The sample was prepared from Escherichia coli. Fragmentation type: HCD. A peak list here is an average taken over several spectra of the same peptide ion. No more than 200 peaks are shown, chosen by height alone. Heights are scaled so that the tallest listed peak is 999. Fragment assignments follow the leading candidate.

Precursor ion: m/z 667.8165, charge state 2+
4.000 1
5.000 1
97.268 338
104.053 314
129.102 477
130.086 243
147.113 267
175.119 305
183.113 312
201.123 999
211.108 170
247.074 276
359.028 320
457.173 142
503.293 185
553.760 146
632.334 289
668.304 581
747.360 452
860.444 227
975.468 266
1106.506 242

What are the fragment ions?
147.113 (y1); 503.293 (y4); 632.334 (y5); 747.360 (y6); 860.444 (y7); 975.468 (y8); 1106.506 (y9); 553.760 (y9²⁺); 129.102 (y1-H2O); 130.086 (y1-NH3); 211.108 (b2-H2O); 457.173 (b4-H2O); 201.123 (a2); 247.074 (internal MD); 104.053 (Imm-M)

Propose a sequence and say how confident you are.
  EVMDIDEAREK (high, 99%)

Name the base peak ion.
m/z 201.123 corresponds to a2, i.e. the first 2 residues (EV), charge 1+, minus CO.